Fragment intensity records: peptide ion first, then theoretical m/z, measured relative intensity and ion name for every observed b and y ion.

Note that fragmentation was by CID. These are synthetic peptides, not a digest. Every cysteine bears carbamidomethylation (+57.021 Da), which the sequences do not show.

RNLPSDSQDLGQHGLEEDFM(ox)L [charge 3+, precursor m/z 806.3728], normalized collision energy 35
241.148 1 b4²⁺
271.151 1 b2
279.137 6 y2
342.177 1 b6²⁺
384.235 2 b3
385.693 1 b7²⁺
426.206 4 y3
449.723 1 b8²⁺
481.288 1 b4
507.236 2 b9²⁺
541.233 5 y4
563.778 3 b10²⁺
568.320 1 b5
592.289 2 b11²⁺
617.774 1 y10²⁺
646.285 2 y11²⁺
656.318 2 b12²⁺
670.275 8 y5
683.347 4 b6
702.827 2 y12²⁺
724.847 5 b13²⁺
753.358 9 b14²⁺
760.340 3 y13²⁺
770.379 2 b7
799.318 1 y6
809.900 8 b15²⁺
824.370 1 y14²⁺
874.422 46 b16²⁺
898.438 2 b8
912.402 1 y7
925.399 2 y16²⁺
938.943 48 b17²⁺
968.915 1 y17²⁺
969.423 1 y8
996.456 54 b18²⁺
1013.465 4 b9
1017.441 3 y18²⁺
1069.990 100 b19²⁺
1073.984 1 y19²⁺
1106.482 1 y9
1126.549 3 b10
1143.508 25 b20²⁺
1183.570 1 b11
1234.541 1 y10
1291.562 1 y11
1311.629 1 b12
1404.646 1 y12
1448.688 1 b13
1519.673 1 y13
1618.793 1 b15

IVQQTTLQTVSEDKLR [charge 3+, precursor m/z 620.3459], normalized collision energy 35
175.119 1 y1
208.653 1 y3²⁺
213.160 4 b2
266.166 1 y4²⁺
288.203 1 y2
330.687 1 y5²⁺
341.218 4 b3
374.203 1 y6²⁺
416.298 1 y3
423.738 1 y7²⁺
469.277 1 b4
474.261 1 y8²⁺
531.325 1 y4
538.291 9 y9²⁺
570.325 1 b5
594.833 4 y10²⁺
645.357 9 y11²⁺
660.367 1 y5
671.372 1 b6
695.880 12 y12²⁺
747.400 1 y6
759.910 35 y13²⁺
784.456 1 b7
786.417 1 b14²⁺
823.939 100 y14²⁺
842.959 1 b15²⁺
846.468 1 y7
873.473 10 y15²⁺
912.515 1 b8
947.516 1 y8
1013.563 1 b9
1075.574 1 y9
1112.631 1 b10
1188.658 1 y10
1199.663 1 b11
1289.706 1 y11
1328.706 1 b12
1390.754 1 y12
1443.733 1 b13

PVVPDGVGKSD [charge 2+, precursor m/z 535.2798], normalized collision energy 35
197.128 27 b2
221.077 1 y2
253.134 1 y5²⁺
281.645 1 y6²⁺
296.197 32 b3
339.159 1 y7²⁺
349.172 1 y3
387.685 4 y8²⁺
393.250 1 b4
406.193 2 y4
425.245 1 b9²⁺
437.219 12 y9²⁺
468.761 7 b10²⁺
486.753 1 y10²⁺
505.262 1 y5
508.277 8 b5
562.283 12 y6
565.298 1 b6
664.366 3 b7
677.310 5 y7
721.388 2 b8
774.363 100 y8
849.483 3 b9
873.431 18 y9
936.515 1 b10
972.500 1 y10